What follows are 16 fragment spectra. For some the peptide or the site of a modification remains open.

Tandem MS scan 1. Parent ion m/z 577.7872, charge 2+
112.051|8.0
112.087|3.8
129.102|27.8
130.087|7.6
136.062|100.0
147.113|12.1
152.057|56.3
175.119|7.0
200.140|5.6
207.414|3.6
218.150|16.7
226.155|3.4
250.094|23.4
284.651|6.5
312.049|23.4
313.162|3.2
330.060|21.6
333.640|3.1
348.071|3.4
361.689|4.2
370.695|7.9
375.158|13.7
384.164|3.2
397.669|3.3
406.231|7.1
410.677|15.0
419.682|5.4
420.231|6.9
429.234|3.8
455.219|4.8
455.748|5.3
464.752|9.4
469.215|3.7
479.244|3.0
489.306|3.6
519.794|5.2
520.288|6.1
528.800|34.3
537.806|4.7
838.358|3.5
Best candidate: RRAS[+79.9663]DTAVAK
Match probability: 99%
Formula: C43H80N17O18P | Monoisotopic mass: 1153.5605 Da | Error: -0.6 ppm | Bonds covered: 5 of 9 | Protein: Btz domain-containing protein (NCU04270, Q7RVU7) | Organism: Neurospora crassa
Peak annotations:
  147.113 y1
  218.150 y2
  489.306 y5
  333.640 b5²⁺
  384.164 b6²⁺
  838.358 b7
  419.682 b7²⁺
  469.215 b8²⁺
  129.102 y1-H2O
  130.087 y1-NH3
  200.140 y2-H2O
  284.651 b5-H3PO4²⁺
  375.158 b6-H2O²⁺
  370.695 b7-H3PO4²⁺
  410.677 b7-H2O²⁺
  420.231 b8-H3PO4²⁺
  455.748 b9-H3PO4²⁺
  528.800 parent-H3PO4²⁺
  112.087 immonium R-NH3

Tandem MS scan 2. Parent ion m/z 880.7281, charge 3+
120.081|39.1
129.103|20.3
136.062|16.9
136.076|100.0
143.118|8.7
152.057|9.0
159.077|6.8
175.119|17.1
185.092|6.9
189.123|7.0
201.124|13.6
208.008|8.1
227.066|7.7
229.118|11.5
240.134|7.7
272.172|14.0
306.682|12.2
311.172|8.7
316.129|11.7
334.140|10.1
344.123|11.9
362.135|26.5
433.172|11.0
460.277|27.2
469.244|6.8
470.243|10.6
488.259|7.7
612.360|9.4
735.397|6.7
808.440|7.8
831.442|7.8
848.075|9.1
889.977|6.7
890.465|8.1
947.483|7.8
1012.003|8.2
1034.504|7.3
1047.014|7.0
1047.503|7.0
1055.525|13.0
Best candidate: [-17.0265]-QSYASEDYENEVRS[+79.9663]PPLPSRPR
Match probability: 90%
Formula: C110H167N32O42P | Monoisotopic mass: 2639.1653 Da | Error: -1.1 ppm | Bonds covered: 6 of 21 | Protein: Actin cytoskeleton-regulatory complex protein SLA1 (NCU02978, V5IRG8) | Organism: Neurospora crassa
Peak annotations:
  175.119 y1
  272.172 y2
  612.360 y5
  306.682 y5²⁺
  460.277 y8²⁺
  362.135 b3
  433.172 b4
  808.440 y14-H3PO4²⁺
  889.977 y15-H3PO4²⁺
  947.483 y16-H3PO4²⁺
  1012.003 y17-H3PO4²⁺
  1055.525 y18-H3PO4²⁺
  344.123 b3-H2O
  334.140 a3
  848.075 parent-H3PO4³⁺
  159.077 int(AS)
  185.092 int(PS)
  201.124 int(EV-CO)
  229.118 int(EV)
  136.076 immonium Y

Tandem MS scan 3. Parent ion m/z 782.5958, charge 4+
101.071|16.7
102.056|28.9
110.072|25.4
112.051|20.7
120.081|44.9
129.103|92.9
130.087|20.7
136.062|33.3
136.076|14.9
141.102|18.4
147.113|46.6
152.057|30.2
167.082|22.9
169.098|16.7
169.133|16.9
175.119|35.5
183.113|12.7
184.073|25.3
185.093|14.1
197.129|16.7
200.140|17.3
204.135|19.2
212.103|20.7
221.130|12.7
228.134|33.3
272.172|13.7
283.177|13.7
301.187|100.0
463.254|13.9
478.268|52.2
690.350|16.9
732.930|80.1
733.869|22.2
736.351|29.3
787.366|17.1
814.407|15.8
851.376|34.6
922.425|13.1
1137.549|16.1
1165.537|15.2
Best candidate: INFAKPPSASNTPGHDGAFPS[+79.9663]PS[+79.9663]PDPYAK
Match probability: 15%
Also possible: INFAKPPSASNT[+79.9663]PGHDGAFPS[+79.9663]PSPDPYAK (confidence 10%); INFAKPPSASNT[+79.9663]PGHDGAFPSPS[+79.9663]PDPYAK (confidence 10%)
The site of the modification is ambiguous.
Peak annotations, assuming the first:
  147.113 y1
  478.268 y4
  690.350 y6
  228.134 b2
  129.103 y1-H2O
  130.087 y1-NH3
  200.140 a2
  110.072 immonium H
  120.081 immonium F
  136.076 immonium Y

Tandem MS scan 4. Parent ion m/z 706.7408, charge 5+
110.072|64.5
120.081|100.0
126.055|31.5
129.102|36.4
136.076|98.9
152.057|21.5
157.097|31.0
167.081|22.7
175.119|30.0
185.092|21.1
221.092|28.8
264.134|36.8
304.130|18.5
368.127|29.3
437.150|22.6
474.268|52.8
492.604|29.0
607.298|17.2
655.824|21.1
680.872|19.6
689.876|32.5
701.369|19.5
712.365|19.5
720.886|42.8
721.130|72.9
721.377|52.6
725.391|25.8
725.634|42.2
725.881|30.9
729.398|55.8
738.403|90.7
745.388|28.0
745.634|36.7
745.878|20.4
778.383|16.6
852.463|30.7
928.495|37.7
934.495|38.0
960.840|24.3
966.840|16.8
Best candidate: YGM[+15.9949]S[+79.9663]PPPSATGSRPAHHNLPPVSSRPPPSPTTR
Match probability: 45%
Also possible: YGM[+15.9949]SPPPSATGSRPAHHNLPPVS[+79.9663]SRPPPSPTTR (confidence 10%); YGM[+15.9949]SPPPSATGSRPAHHNLPPVSS[+79.9663]RPPPSPTTR (confidence 10%); YGM[+15.9949]SPPPS[+79.9663]ATGSRPAHHNLPPVSSRPPPSPTTR (confidence 5%)
The site of the modification is ambiguous.
Peak annotations, assuming the first:
  175.119 y1
  474.268 y4
  852.463 y8
  689.876 y13²⁺
  738.403 y14²⁺
  492.604 y14³⁺
  934.495 y27³⁺
  966.840 y28³⁺
  221.092 b2
  368.127 b3
  680.872 y13-H2O²⁺
  729.398 y14-H2O²⁺
  304.130 b3-CH4SO
  437.150 b4-H3PO4
  157.097 int(PS-CO)
  167.081 int(PS-H2O)
  185.092 int(PS)
  110.072 immonium H
  136.076 immonium Y

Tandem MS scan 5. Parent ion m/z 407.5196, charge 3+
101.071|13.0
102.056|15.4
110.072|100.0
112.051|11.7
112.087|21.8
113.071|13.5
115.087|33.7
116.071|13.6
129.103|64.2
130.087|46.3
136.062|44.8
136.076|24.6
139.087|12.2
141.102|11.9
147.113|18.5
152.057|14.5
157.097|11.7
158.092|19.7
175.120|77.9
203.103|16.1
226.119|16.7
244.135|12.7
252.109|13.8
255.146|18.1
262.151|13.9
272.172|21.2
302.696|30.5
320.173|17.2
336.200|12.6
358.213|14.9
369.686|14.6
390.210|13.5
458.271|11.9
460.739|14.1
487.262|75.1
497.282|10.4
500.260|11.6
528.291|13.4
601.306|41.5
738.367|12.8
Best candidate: TTS[+79.9663]IHNPQSR
Match probability: 90%
Formula: C46H78N17O20P | Monoisotopic mass: 1219.5347 Da | Error: +1.9 ppm | Bonds covered: 7 of 9
Peak annotations:
  175.120 y1
  262.151 y2
  390.210 y3
  487.262 y4
  244.135 y4²⁺
  601.306 y5
  738.367 y6
  369.686 y6²⁺
  203.103 b2
  158.092 y1-NH3
  460.739 y8-H3PO4²⁺
  226.119 int(PQ)
  252.109 int(HN)
  101.071 immonium Q
  110.072 immonium H
  112.087 immonium R-NH3

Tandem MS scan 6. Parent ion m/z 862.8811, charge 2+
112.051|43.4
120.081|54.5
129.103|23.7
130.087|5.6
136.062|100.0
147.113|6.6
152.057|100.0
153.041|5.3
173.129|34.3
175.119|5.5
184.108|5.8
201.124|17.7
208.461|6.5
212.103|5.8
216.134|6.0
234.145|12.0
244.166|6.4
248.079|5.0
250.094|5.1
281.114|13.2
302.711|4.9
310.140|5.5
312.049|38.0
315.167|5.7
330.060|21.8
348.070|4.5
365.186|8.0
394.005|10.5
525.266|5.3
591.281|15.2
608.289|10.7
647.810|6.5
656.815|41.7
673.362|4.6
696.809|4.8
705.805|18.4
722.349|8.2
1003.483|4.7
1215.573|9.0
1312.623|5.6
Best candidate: SLNPPDSKQS[+79.9663]PEMSK
Match probability: 85%
Also possible: SLNPPDS[+79.9663]KQSPEMSK (confidence 10%)
The site of the modification is ambiguous.
Formula: C68H114N19O29PS | Monoisotopic mass: 1723.7488 Da | Error: -0.7 ppm | Bonds covered: 6 of 14 | Protein: PTAB (ff-1, Q7RWZ1) | Organism: Neurospora crassa
Peak annotations, assuming the first:
  147.113 y1
  234.145 y2
  365.186 y3
  591.281 y5
  705.805 y12²⁺
  201.124 b2
  315.167 b3
  129.103 y1-H2O
  130.087 y1-NH3
  216.134 y2-H2O
  1003.483 y9-H3PO4
  1215.573 y11-H3PO4
  608.289 y11-H3PO4²⁺
  1312.623 y12-H3PO4
  656.815 y12-H3PO4²⁺
  173.129 a2
  310.140 int(PPD)
  525.266 int(PPDSK)

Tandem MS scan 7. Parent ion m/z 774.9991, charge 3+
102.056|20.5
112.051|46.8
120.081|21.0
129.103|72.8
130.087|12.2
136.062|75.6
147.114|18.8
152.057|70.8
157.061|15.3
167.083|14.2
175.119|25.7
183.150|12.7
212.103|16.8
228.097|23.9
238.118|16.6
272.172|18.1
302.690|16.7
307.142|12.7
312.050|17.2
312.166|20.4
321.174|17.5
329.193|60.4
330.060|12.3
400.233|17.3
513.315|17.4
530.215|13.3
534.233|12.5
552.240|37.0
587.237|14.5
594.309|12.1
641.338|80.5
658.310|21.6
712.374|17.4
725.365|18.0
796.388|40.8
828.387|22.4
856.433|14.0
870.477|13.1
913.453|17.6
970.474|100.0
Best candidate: SSASS[+79.9663]PAPPM[+15.9949]GMGVGGGSAPNTPGR
Match probability: 35%
Also possible: SS[+79.9663]ASSPAPPM[+15.9949]GMGVGGGSAPNTPGR (confidence 20%); S[+79.9663]SASSPAPPM[+15.9949]GMGVGGGSAPNTPGR (confidence 20%); SSAS[+79.9663]SPAPPMGM[+15.9949]GVGGGSAPNTPGR (confidence 10%)
The site of the modification is ambiguous.
Protein: COPII coat assembly protein sec16 (sec16, Q9HEC9) | Organism: Neurospora crassa
Peak annotations, assuming the first:
  175.119 y1
  329.193 y3
  641.338 y6
  321.174 y6²⁺
  712.374 y7
  856.433 y9
  913.453 y10
  970.474 y11
  828.387 y18²⁺
  312.166 y3-NH3
  796.388 y18-CH4SO²⁺
  157.061 b2-H2O
  228.097 b3-H2O
  530.215 int(PPM[+15.9949]GM)
  587.237 int(PPM[+15.9949]GMG)

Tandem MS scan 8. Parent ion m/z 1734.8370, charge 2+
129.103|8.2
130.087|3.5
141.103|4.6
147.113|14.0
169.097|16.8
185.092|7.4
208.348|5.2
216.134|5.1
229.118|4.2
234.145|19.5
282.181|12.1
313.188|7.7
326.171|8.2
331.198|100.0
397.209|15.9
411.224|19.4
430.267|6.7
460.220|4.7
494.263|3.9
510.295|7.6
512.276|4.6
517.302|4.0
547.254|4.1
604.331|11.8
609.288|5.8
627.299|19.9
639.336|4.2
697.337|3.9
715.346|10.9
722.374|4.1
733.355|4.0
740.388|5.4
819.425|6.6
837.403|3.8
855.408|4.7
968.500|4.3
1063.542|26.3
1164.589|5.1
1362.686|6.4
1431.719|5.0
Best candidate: DLPALETDLGSGAIDSSALIS[+79.9663]PTTPFSQSSVPSK
Match probability: 90%
Formula: C147H239N36O58P | Monoisotopic mass: 3467.6597 Da | Error: -0.1 ppm | Bonds covered: 18 of 33 | Protein: 26S proteasome regulatory subunit RPN2 (rpn-2, Q7S0G3) | Organism: Neurospora crassa
Peak annotations:
  147.113 y1
  234.145 y2
  331.198 y3
  430.267 y4
  517.302 y5
  604.331 y6
  819.425 y8
  1063.542 y10
  1164.589 y11
  1362.686 y13
  229.118 b2
  326.171 b3
  397.209 b4
  510.295 b5
  639.336 b6
  740.388 b7
  855.408 b8
  968.500 b9
  129.103 y1-H2O
  130.087 y1-NH3
  216.134 y2-H2O
  313.188 y3-H2O
  1431.719 y14-H3PO4
  722.374 b7-H2O
  837.403 b8-H2O
  141.103 int(PA-CO)
  169.097 int(PA)
  185.092 int(PS)
  282.181 int(LPA)
  411.224 int(PALE)
  460.220 int(PFSQ)
  512.276 int(PALET)
  547.254 int(PFSQS)
  627.299 int(PALETD)

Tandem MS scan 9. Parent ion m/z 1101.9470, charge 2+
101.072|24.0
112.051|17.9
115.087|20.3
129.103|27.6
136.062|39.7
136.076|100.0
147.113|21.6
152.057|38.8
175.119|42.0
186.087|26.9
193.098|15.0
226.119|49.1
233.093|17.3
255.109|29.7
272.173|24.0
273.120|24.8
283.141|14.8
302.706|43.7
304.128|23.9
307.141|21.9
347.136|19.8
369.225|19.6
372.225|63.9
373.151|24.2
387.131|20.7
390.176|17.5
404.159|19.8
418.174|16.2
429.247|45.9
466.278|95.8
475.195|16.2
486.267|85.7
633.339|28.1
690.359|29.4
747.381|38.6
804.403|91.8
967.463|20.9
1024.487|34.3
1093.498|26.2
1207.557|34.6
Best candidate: GGASYGGGYQNS[+79.9663]GYGGGFGGPQK
Match probability: 99%
Formula: C92H128N27O35P | Monoisotopic mass: 2201.8804 Da | Error: -0.4 ppm | Bonds covered: 12 of 22 | Protein: Zinc knuckle domain-containing protein (NCU08923, Q7S753) | Organism: Neurospora crassa
Peak annotations:
  147.113 y1
  372.225 y3
  429.247 y4
  486.267 y5
  633.339 y6
  690.359 y7
  747.381 y8
  804.403 y9
  967.463 y10
  1024.487 y11
  186.087 b3
  273.120 b4
  129.103 y1-H2O
  1207.557 y13-H3PO4
  255.109 b4-H2O
  418.174 b5-H2O
  475.195 b6-H2O
  226.119 int(PQ)
  283.141 int(GPQ)
  101.072 immonium Q
  136.076 immonium Y

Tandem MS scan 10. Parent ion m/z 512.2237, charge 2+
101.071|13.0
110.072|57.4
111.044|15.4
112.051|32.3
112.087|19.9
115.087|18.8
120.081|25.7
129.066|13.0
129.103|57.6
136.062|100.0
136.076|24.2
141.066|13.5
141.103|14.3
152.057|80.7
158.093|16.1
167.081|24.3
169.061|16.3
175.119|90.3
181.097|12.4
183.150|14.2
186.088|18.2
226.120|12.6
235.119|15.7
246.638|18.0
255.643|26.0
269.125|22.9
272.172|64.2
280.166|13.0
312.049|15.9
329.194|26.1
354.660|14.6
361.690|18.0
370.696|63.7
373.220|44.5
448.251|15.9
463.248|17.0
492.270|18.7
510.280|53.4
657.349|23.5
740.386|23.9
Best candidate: ANT[+79.9663]FHTPR
Match probability: 99%
Formula: C41H63N14O15P | Monoisotopic mass: 1022.4335 Da | Error: -0.6 ppm | Bonds covered: 6 of 7 | Protein: Amino acid transporter (NCU05775, Q7S5R8) | Organism: Neurospora crassa
Peak annotations:
  175.119 y1
  272.172 y2
  373.220 y3
  510.280 y4
  255.643 y4²⁺
  657.349 y5
  186.088 b2
  492.270 y4-H2O
  246.638 y4-H2O²⁺
  740.386 y6-H3PO4
  370.696 y6-H3PO4²⁺
  169.061 b2-NH3
  269.125 b3-H3PO4
  158.093 a2
  110.072 immonium H
  112.087 immonium R-NH3
  120.081 immonium F

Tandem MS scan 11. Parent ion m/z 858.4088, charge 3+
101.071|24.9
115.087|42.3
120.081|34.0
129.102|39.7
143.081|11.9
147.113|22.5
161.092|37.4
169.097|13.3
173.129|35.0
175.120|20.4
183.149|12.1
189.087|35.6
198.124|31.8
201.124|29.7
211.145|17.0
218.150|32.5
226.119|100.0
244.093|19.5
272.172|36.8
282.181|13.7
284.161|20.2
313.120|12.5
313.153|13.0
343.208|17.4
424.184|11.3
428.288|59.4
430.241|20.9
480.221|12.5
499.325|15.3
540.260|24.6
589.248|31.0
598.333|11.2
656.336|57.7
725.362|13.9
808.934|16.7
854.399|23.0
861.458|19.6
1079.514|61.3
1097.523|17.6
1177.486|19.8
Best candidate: APTITIDTTAVSPQPQES[+79.9663]PESAPR
Match probability: 90%
Formula: C106H174N29O43P | Monoisotopic mass: 2572.2058 Da | Error: -0.5 ppm | Bonds covered: 7 of 23 | Protein: Calcium-transporting ATPase (nca-2, Q1K6I5) | Organism: Neurospora crassa
Peak annotations:
  175.120 y1
  272.172 y2
  343.208 y3
  430.241 y4
  656.336 y6
  1177.486 y10
  589.248 y10²⁺
  169.097 b2
  725.362 y7-H3PO4
  854.399 y8-H3PO4
  1079.514 y10-H3PO4
  540.260 y10-H3PO4²⁺
  284.161 int(VSP)
  313.153 int(SPQ)
  101.071 immonium Q

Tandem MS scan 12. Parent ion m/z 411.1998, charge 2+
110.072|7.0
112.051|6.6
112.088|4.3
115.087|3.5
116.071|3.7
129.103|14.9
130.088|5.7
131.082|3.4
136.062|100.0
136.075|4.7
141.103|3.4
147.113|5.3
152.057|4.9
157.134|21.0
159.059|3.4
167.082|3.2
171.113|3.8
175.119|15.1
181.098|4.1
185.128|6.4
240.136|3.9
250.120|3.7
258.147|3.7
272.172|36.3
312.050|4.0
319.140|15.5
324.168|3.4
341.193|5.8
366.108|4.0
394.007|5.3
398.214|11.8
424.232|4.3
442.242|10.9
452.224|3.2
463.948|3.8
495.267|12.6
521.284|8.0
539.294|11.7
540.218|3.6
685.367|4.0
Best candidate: LAPTS[+79.9663]PR
Match probability: 98%
Formula: C32H57N10O13P | Monoisotopic mass: 820.3844 Da | Error: +0.8 ppm | Bonds covered: 4 of 6 | Protein: Uncharacterized protein (NCU00459, U9W3D4) | Organism: Neurospora crassa
Peak annotations:
  175.119 y1
  272.172 y2
  540.218 y4
  319.140 y5²⁺
  185.128 b2
  341.193 y3-H3PO4
  442.242 y4-H3PO4
  539.294 y5-H3PO4
  157.134 a2
  366.108 int(PTS[+79.9663])
  112.088 immonium R-NH3

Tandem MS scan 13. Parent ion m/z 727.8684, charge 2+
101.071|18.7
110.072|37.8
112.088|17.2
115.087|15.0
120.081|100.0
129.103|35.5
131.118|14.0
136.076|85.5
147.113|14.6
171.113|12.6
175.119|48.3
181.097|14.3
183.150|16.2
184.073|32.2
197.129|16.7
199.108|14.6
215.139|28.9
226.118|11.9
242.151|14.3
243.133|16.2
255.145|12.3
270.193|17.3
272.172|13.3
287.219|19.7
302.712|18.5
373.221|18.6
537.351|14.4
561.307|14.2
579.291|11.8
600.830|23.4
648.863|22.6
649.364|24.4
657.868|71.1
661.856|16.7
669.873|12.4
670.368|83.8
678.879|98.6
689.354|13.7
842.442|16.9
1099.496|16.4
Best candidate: ELQTYVAAFQER
Match probability: 55%
Peak annotations:
  175.119 y1
  579.291 y4
  243.133 b2
  215.139 a2
  242.151 int(VAA)
  101.071 immonium Q
  112.088 immonium R-NH3
  120.081 immonium F
  136.076 immonium Y

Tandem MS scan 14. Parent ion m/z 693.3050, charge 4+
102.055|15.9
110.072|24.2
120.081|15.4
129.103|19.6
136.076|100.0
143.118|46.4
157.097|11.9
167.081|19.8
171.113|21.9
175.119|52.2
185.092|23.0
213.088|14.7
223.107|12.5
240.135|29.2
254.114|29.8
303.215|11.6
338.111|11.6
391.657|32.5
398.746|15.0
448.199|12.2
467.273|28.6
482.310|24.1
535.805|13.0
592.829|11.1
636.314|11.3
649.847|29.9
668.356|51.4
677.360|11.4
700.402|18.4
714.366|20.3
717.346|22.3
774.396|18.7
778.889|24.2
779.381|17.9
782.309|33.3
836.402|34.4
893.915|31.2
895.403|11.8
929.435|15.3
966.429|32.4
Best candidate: GLS[+79.9663]PSYNNADDEENNHHASRPPLR
Match probability: 98%
Formula: C111H169N38O44P | Monoisotopic mass: 2769.1892 Da | Error: +0.6 ppm | Bonds covered: 14 of 23 | Protein: C6 finger domain-containing protein (NCU01243, Q7S783) | Organism: Neurospora crassa
Peak annotations:
  175.119 y1
  482.310 y4
  398.746 y7²⁺
  467.273 y8²⁺
  535.805 y9²⁺
  592.829 y10²⁺
  649.847 y11²⁺
  714.366 y12²⁺
  778.889 y13²⁺
  836.402 y14²⁺
  893.915 y15²⁺
  929.435 y16²⁺
  171.113 b2
  338.111 b3
  240.135 b3-H3PO4
  143.118 a2
  157.097 int(PS-CO)
  167.081 int(PS-H2O)
  185.092 int(PS)
  102.055 immonium E
  110.072 immonium H
  136.076 immonium Y

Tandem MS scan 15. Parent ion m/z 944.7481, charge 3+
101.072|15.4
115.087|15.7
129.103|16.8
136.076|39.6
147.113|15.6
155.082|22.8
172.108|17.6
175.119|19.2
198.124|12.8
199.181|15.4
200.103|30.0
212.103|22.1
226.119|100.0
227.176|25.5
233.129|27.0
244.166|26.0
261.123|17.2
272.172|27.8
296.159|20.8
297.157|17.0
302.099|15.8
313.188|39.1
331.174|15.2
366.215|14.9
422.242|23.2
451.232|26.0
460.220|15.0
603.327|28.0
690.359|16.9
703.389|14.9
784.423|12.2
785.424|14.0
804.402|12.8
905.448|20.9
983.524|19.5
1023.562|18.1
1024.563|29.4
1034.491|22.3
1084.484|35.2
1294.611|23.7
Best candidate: YAPGAPQPST[+79.9663]PNYNPYETNSPYAPR
Match probability: 45%
Also possible: YAPGAPQPS[+79.9663]TPNYNPYETNSPYAPR (confidence 25%); YAPGAPQPSTPNY[+79.9663]NPYETNSPYAPR (confidence 20%)
The site of the modification is ambiguous.
Protein: COPII coat assembly protein sec16 (sec16, Q9HEC9) | Organism: Neurospora crassa
Peak annotations, assuming the first:
  175.119 y1
  272.172 y2
  172.108 y3²⁺
  603.327 y5
  690.359 y6
  804.402 y7
  905.448 y8
  1034.491 y9
  1294.611 y11
  460.220 b5
  226.119 int(APG)
  297.157 int(APQ)
  451.232 int(PGAPQ)
  101.072 immonium Q
  136.076 immonium Y

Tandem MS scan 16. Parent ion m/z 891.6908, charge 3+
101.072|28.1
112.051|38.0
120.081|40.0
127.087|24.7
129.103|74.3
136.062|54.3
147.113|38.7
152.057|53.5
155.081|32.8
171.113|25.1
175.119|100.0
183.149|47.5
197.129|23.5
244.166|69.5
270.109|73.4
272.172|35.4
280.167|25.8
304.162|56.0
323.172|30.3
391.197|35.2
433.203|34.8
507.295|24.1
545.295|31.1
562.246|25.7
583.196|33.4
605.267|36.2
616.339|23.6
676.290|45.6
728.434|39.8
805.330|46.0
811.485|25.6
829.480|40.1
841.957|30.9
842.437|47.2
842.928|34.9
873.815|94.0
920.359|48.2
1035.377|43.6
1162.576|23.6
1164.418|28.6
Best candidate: KTNTLGLTPGDES[+79.9663]DEDDENEEER
Match probability: 98%
Formula: C102H162N29O53P | Monoisotopic mass: 2672.0610 Da | Error: -3.9 ppm | Bonds covered: 11 of 22 | Protein: C3H1-type domain-containing protein (NCU00967, Q7SGF5) | Organism: Neurospora crassa
Peak annotations:
  175.119 y1
  304.162 y2
  433.203 y3
  562.246 y4
  676.290 y5
  805.330 y6
  920.359 y7
  1035.377 y8
  1164.418 y9
  728.434 b7
  829.480 b8
  873.815 y15-H3PO4²⁺
  270.109 int(PGD)

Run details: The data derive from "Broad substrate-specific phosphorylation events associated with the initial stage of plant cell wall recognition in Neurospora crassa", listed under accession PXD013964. Sample origin: Neurospora crassa. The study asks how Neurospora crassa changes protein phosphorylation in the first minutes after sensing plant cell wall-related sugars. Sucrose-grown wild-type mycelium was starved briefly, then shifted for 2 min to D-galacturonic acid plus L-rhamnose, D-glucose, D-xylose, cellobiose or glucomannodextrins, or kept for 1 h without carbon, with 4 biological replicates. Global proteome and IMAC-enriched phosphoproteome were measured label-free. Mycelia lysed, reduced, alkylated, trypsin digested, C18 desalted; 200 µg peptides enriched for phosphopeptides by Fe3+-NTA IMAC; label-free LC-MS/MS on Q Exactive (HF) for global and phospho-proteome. Digested with trypsin.